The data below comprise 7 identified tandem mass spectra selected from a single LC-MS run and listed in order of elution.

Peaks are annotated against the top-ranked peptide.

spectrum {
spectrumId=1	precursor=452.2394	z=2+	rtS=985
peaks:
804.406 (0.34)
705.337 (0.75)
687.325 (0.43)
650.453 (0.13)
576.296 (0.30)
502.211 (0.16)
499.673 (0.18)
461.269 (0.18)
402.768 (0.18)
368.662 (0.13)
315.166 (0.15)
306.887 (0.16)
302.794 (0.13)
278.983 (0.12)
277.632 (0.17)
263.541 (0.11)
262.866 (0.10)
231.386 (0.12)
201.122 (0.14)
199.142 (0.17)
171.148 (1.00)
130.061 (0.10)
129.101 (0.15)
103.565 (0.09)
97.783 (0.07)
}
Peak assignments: y4 at 461.27, y5 +D at 576.30, y6 +E at 705.34, y7 +V at 804.41, b2 +VV at 199.14, y1-H2O at 129.10, y3-H2O at 315.17, y6-H2O at 687.33, a2 at 171.15, int EDKE at 502.21
Peptide call: VVEDKEGK
Confidence: 99%
Error: -7.4 ppm
Backbone bonds with an ion: 4 of 7
From protein: Aconitase (Fjoh_1951, A5FII7)

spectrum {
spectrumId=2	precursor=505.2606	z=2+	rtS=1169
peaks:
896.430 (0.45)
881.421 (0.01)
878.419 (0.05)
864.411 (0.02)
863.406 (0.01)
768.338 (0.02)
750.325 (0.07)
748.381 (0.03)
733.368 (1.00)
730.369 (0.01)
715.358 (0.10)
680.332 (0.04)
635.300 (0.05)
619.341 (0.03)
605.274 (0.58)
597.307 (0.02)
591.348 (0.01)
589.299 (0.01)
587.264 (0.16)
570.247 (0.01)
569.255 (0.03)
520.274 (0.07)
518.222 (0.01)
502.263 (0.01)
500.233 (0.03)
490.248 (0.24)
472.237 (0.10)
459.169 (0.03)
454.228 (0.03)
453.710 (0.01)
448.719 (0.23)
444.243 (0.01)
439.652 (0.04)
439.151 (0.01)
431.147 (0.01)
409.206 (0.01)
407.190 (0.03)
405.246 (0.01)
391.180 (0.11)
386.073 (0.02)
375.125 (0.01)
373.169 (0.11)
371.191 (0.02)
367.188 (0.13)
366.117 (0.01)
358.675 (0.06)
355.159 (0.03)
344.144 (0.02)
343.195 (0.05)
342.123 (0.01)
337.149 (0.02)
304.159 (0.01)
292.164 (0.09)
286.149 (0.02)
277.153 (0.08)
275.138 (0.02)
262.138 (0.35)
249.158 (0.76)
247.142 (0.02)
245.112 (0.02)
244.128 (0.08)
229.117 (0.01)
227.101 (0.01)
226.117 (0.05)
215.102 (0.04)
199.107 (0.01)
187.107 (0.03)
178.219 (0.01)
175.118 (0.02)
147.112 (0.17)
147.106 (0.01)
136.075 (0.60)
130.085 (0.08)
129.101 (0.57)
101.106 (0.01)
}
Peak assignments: y1 +K at 147.11, y2 +D at 262.14, y3 +E at 391.18, y4 +V at 490.25, y5 +D at 605.27, y6 +K at 733.37, y6++ at 367.19, y7 +Y at 896.43, y7++ at 448.72, b2 +LY at 277.15, b3 +K at 405.25, b4 +D at 520.27, b5 +V at 619.34, b6 +E at 748.38, b7 +D at 863.41, y1-H2O at 129.10, y1-NH3 at 130.09, y2-H2O at 244.13, y2-NH3 at 245.11, y3-H2O at 373.17, y4-H2O at 472.24, y5-H2O at 587.26, y6-H2O at 715.36, y6-NH3++ at 358.68, y7-H2O at 878.42, b4-H2O at 502.26, b6-H2O at 730.37, a2 at 249.16, a5 at 591.35, int DV-CO at 187.11, int DV at 215.10, int VE at 229.12, int YK at 292.16, int KDV at 343.20, int DVE at 344.14, int YKD at 407.19, int DVED at 459.17, imm(K) at 101.11, imm(Y) at 136.08
Peptide call: LYKDVEDK
Confidence: 99%
Error: -6.1 ppm
Backbone bonds with an ion: 7 of 7
From protein: Transcription termination factor-like protein (Fjoh_2202, A5FHT9)

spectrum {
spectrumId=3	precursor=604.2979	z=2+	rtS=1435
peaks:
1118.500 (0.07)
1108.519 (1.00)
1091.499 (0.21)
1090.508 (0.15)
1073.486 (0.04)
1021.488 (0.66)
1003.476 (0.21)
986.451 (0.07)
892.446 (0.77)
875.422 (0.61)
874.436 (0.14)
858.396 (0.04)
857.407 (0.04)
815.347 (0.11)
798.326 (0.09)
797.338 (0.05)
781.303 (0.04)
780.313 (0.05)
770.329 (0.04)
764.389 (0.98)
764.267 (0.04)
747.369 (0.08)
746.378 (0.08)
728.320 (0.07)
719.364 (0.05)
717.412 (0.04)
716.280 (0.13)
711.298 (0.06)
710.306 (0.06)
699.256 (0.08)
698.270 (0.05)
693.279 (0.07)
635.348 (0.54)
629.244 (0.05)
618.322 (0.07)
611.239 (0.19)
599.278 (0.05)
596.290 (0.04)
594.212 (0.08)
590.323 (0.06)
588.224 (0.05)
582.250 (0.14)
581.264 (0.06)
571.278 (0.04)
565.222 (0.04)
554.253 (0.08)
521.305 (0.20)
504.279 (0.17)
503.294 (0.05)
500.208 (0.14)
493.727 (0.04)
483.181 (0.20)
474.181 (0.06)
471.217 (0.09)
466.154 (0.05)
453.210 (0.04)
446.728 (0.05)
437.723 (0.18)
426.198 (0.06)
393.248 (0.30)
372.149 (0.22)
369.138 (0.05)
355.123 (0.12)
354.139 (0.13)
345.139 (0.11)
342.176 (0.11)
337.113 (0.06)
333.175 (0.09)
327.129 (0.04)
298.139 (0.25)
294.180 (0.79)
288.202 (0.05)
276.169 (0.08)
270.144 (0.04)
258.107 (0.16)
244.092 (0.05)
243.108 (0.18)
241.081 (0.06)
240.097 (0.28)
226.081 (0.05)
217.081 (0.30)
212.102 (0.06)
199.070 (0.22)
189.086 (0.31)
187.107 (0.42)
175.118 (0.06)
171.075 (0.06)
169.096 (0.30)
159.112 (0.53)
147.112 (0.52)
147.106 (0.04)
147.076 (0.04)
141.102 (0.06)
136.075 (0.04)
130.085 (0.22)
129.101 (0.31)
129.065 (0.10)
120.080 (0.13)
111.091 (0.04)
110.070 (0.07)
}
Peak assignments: y1 +K at 147.11, y2 +F at 294.18, y3 +V at 393.25, y4 +Q at 521.31, y5 +N at 635.35, y6 +E at 764.39, y7 +Q at 892.45, y7++ at 446.73, y8 +E at 1021.49, y9 +S at 1108.52, b2 +VS at 187.11, b7 at 815.35, y1-H2O at 129.10, y1-NH3 at 130.09, y2-H2O at 276.17, y4-H2O at 503.29, y4-NH3 at 504.28, y5-NH3 at 618.32, y6-H2O at 746.38, y6-NH3 at 747.37, y7-H2O at 874.44, y7-NH3 at 875.42, y7-H2O++ at 437.72, y8-H2O at 1003.48, y9-H2O at 1090.51, y9-NH3 at 1091.50, b2-H2O at 169.10, b3-H2O at 298.14, b4-H2O at 426.20, b7-H2O at 797.34, b7-NH3 at 798.33, a2 at 159.11, int SE-CO at 189.09, int SE-H2O at 199.07, int SE at 217.08, int EN-H2O at 226.08, int EQ-H2O at 240.10, int NQ at 243.11, int EN at 244.09, int EQ at 258.11, int SEQ-H2O at 327.13, int NQV at 342.18, int SEQ at 345.14, int QEN-H2O at 354.14, int QEN at 372.15, int ENQV at 471.22, int SEQE at 474.18, int QENQ at 500.21, imm(F) at 120.08
Peptide call: VSEQENQVFK
Confidence: 99%
Error: -5.6 ppm
Backbone bonds with an ion: 9 of 9
From protein: GMP reductase (guaC, A5FEF2)

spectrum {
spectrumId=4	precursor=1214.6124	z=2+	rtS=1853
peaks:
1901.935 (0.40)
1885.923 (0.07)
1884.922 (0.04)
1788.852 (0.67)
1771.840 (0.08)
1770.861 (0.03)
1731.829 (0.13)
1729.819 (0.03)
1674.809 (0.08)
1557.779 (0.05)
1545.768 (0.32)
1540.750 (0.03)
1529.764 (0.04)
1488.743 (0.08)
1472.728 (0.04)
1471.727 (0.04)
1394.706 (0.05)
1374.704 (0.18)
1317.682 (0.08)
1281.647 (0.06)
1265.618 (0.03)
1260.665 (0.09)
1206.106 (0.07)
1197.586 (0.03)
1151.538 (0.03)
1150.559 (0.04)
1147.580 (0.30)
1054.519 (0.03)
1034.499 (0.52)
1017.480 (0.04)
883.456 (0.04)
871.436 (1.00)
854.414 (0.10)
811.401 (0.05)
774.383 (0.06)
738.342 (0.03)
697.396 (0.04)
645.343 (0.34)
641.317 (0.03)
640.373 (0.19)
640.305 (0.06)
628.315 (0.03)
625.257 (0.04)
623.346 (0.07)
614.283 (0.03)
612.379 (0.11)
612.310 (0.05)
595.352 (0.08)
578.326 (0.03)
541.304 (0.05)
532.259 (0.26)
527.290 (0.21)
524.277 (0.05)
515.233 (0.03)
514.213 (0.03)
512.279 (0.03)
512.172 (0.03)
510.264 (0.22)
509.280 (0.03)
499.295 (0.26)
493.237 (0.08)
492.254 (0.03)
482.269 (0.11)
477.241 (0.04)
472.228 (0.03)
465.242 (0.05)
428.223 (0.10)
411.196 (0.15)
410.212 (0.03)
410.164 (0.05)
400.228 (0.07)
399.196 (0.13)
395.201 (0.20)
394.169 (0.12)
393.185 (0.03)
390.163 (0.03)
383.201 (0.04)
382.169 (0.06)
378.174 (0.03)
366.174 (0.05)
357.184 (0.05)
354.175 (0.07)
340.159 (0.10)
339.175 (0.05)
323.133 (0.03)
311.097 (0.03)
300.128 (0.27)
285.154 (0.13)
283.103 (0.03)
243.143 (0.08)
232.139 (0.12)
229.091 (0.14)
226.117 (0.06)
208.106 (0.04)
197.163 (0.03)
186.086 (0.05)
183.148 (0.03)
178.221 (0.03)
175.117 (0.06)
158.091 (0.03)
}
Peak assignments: y1 +R at 175.12, y2 +G at 232.14, y3 +Y at 395.20, y4 +H at 532.26, y5 +L at 645.34, y6 +E at 774.38, y7 +P at 871.44, y8 +Y at 1034.50, y9 +I at 1147.58, y10 +I at 1260.67, y11 +G at 1317.68, y12 +G at 1374.70, y13 +N at 1488.74, y14 +G at 1545.77, y15 +E at 1674.81, y16 +G at 1731.83, y17 +G at 1788.85, y18 +I at 1901.94, y22++ at 1150.56, b2 +KN at 243.14, b3 +N at 357.18, b4 +A at 428.22, b5 +V at 527.29, b6 +I at 640.37, b7 +G at 697.40, b9 +GE at 883.46, b11 +GN at 1054.52, b14 +GGI at 1281.65, b16 +IY at 1557.78, y1-NH3 at 158.09, y3-NH3 at 378.17, y4-NH3 at 515.23, y5-NH3 at 628.32, y7-NH3 at 854.41, y8-NH3 at 1017.48, y13-NH3 at 1471.73, y17-NH3 at 1771.84, y18-NH3 at 1884.92, b2-NH3 at 226.12, b3-H2O at 339.18, b3-NH3 at 340.16, b4-H2O at 410.21, b4-NH3 at 411.20, b5-H2O at 509.28, b5-NH3 at 510.26, b6-NH3 at 623.35, b13-NH3 at 1151.54, b16-NH3 at 1540.75, a4 at 400.23, a5 at 499.30, a6 at 612.38, prec-NH3++ at 1206.11, int NA at 186.09, int NN at 229.09, int NAV at 285.15, int NNA at 300.13, int YPE at 390.16, int NNAV at 399.20, int PELH at 477.24, int PELHY at 640.31, y13-NH3 13C at 1472.73, y18-NH3 13C at 1885.92
Peptide call: KNNAVIGGEGNGGIIYPELHYGR
Confidence: 99%
Error: -7.9 ppm
Backbone bonds with an ion: 22 of 22
From protein: Phosphomannomutase (Fjoh_4504, A5FBA9)

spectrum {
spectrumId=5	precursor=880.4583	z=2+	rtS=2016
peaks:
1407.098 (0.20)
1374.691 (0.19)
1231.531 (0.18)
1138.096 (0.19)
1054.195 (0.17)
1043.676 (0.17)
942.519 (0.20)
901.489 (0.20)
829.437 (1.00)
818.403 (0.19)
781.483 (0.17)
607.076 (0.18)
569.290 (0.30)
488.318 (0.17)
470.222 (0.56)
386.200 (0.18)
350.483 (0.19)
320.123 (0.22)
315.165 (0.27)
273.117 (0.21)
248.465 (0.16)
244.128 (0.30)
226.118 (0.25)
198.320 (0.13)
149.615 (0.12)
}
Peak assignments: y4 at 488.32, y7 +PED at 829.44, y8 +L at 942.52, b3 +ISN at 315.17, b4 +A at 386.20, b8 at 818.40, y2-NH3 at 244.13, int SNA at 273.12, int FGD at 320.12, int PEDK at 470.22, int PEDKV at 569.29
Peptide call: ISNAFGDLLPEDKVNK
Confidence: 90%
Error: -7.5 ppm
Backbone bonds with an ion: 5 of 15
From protein: P-type Zn(2+) transporter (Fjoh_3344, A5FEL0)

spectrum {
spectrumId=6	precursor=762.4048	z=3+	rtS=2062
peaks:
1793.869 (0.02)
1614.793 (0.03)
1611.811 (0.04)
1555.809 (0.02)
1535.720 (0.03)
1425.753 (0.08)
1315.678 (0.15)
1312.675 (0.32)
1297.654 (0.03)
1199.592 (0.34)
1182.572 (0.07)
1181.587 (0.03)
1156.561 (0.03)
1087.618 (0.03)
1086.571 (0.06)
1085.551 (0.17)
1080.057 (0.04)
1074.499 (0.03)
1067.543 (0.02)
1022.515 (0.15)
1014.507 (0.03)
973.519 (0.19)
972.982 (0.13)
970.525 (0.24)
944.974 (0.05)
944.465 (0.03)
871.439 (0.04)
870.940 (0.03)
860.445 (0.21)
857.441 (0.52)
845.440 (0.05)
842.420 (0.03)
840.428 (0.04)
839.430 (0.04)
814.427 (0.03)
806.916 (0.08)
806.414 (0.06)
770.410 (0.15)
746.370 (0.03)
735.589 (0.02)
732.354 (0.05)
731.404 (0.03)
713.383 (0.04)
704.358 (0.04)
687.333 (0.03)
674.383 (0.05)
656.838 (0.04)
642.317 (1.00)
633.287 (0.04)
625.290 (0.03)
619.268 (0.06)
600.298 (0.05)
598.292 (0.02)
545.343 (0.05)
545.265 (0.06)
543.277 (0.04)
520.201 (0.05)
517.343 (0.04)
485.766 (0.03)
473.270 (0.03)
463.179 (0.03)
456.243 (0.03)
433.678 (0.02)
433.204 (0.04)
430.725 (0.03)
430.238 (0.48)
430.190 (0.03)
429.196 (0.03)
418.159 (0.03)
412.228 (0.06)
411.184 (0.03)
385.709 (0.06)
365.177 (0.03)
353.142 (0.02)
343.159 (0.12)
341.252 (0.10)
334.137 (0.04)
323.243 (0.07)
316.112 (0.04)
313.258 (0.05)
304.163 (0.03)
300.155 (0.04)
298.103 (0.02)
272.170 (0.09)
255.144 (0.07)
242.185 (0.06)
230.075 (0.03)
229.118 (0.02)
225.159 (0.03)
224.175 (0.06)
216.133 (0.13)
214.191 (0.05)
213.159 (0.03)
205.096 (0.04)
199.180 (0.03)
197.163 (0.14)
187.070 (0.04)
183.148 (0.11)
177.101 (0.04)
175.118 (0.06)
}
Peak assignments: y1 +R at 175.12, y2 +P at 272.17, y4 +GT at 430.24, y5 +D at 545.27, y6 +P at 642.32, y7 +K at 770.41, y7++ at 385.71, y8 +S at 857.44, y9 +I at 970.53, y9++ at 485.77, y10 +D at 1085.55, y10++ at 543.28, y11 +N at 1199.59, y11++ at 600.30, y12 +L at 1312.68, y12++ at 656.84, y13 +I at 1425.75, y13++ at 713.38, y15 +GE at 1611.81, y15++ at 806.41, y16++ +E at 870.94, y17++ +F at 944.47, y18++ +G at 972.98, y19++ +V at 1022.52, b2 +KI at 242.19, b3 +V at 341.25, b5 +GF at 545.34, b6 +E at 674.38, b7 +G at 731.40, b8 +E at 860.45, b8++ at 430.73, b9 +I at 973.52, b12 +LND at 1315.68, y2-NH3 at 255.14, y4-H2O at 412.23, y6-NH3 at 625.29, y8-H2O at 839.43, y10-H2O at 1067.54, y11-H2O at 1181.59, y11-NH3 at 1182.57, b2-H2O at 224.18, b2-NH3 at 225.16, b3-H2O at 323.24, a2 at 214.19, a3 at 313.26, a5 at 517.34, int GF-CO at 177.10, int EG at 187.07, int GF at 205.10, int IV at 213.16, int SK at 216.13, int DI at 229.12, int ND at 230.08, int EGE-H2O at 298.10, int GEI at 300.16, int VGF at 304.16, int EGE at 316.11, int GFE at 334.14, int LND at 343.16, int EGEI at 429.20, int NDIS at 430.19, int VGFE at 433.20, int ILND at 456.24, int FEGE at 463.18, y15++ 13C at 806.92, y8-H2O 13C at 840.43, y16++ 13C at 871.44, y17++ 13C at 944.97
Peptide call: KIVGFEGEILNDISKPDGTPR
Confidence: 99%
Error: -6.0 ppm
Backbone bonds with an ion: 18 of 20
From protein: GDP-L-fucose synthase (fcl, A5FN44)

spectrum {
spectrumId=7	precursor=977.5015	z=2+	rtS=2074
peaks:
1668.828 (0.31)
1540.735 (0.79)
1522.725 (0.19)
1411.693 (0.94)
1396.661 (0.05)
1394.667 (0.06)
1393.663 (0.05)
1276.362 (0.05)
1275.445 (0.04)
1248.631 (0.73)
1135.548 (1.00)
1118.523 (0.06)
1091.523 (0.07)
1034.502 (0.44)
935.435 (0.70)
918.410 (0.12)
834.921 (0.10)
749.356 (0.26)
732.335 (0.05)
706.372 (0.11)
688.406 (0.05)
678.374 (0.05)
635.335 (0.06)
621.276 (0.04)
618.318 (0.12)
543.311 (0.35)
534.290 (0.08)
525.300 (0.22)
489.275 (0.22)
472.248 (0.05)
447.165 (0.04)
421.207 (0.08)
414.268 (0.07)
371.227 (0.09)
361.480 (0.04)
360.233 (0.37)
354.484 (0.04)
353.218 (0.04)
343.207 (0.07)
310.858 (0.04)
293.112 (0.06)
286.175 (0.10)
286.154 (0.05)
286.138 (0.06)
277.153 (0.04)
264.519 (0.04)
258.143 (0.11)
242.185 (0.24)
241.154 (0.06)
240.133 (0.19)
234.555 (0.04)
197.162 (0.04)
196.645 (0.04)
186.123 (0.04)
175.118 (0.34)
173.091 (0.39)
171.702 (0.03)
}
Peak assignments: y1 +R at 175.12, y3 +GK at 360.23, y4 +E at 489.28, y5 +E at 618.32, y6 +M at 749.36, y7 +W at 935.44, y8 +V at 1034.50, y9 +T at 1135.55, y10 +L at 1248.63, y11 +Y at 1411.69, y12 +E at 1540.74, y13 +K at 1668.83, y13++ at 834.92, b2 +TA at 173.09, b3 +I at 286.18, b4 +K at 414.27, b5 +E at 543.31, b6 +Y at 706.37, y3-NH3 at 343.21, y4-NH3 at 472.25, y6-NH3 at 732.34, y7-NH3 at 918.41, y9-NH3 at 1118.52, y11-NH3 at 1394.67, y12-H2O at 1522.73, b5-H2O at 525.30, a6 at 678.37, int GK at 186.12, int KE-H2O at 240.13, int IK at 242.19, int KE at 258.14, int YL at 277.15, int VW at 286.15, int EY at 293.11, int IKE-H2O at 353.22, int IKE at 371.23, int KEY at 421.21, int WME at 447.17, int IKEY at 534.29
Peptide call: TAIKEYLTVWMEEGKR
Confidence: 99%
Error: -7.4 ppm
Backbone bonds with an ion: 13 of 15
From protein: Candidate alpha,alpha-trehalase Glycoside hydrolase family 37 (Fjoh_1262, A5FKH1)

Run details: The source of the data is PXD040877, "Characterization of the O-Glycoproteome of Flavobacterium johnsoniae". The sample analysed here came from Flavobacterium johnsoniae UW101. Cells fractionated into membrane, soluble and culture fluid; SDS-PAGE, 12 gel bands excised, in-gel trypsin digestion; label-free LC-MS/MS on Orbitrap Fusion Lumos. The sample: strain: UW101; material: soluble fraction; extract: SDS-PAGE gel bands, trypsin digest. Protease used: trypsin. Measured on Orbitrap Fusion Lumos.